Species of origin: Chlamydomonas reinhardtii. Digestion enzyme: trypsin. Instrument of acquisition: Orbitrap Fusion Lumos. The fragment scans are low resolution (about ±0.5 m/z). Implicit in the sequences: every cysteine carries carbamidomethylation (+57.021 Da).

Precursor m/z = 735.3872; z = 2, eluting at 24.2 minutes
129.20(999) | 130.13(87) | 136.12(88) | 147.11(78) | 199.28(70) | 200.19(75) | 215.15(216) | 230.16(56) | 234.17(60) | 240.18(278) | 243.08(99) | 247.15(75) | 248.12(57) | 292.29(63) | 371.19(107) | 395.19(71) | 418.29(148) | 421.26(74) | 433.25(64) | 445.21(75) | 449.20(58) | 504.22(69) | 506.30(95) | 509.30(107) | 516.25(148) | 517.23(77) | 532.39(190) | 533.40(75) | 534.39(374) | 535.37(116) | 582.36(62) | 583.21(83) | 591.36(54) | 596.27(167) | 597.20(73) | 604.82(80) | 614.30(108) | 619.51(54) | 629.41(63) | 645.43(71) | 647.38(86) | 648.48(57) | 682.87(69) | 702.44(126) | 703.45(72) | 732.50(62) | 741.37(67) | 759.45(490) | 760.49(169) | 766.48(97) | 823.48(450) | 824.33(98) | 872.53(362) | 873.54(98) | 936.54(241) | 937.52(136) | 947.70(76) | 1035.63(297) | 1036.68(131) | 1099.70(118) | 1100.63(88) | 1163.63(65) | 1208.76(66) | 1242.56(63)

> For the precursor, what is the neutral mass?
1468.760 Da, from (m/z − 1.00728) × 2.

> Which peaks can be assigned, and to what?
mz,ion
147.11,y1 +K
395.19,y3 +M[Oxidation]T
509.30,y4 +N
596.27,y5 +S
766.48,y7 +GI
823.48,y8 +G
936.54,y9 +L
1099.70,y10 +Y
614.30,y11(2+) +K
243.08,b2 +LE
371.19,b3 +K
534.39,b4 +Y
647.38,b5 +L
129.20,y1-H2O
230.16,y2-H2O
516.25,b4-H2O
629.41,b5-H2O
215.15,a2
506.30,a4
619.51,a5
136.12,immonium Y
535.37,b4 isotope
597.20,y5 isotope
824.33,y8 isotope
937.52,y9 isotope
1100.63,y10 isotope

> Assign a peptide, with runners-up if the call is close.
LEKYLGGISNM[Oxidation]TK (prob. 99%)

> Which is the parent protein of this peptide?
Putative ribosomal protein uS2-like (rps2-2, Q8HUH1), residues 108 to 120 (other genes whose proteins hold it: 1).

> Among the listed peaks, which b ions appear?
b2, b3, b4 and b5.

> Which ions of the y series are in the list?
y1, y3, y4, y5, y7, y8, y9, y10 and y11.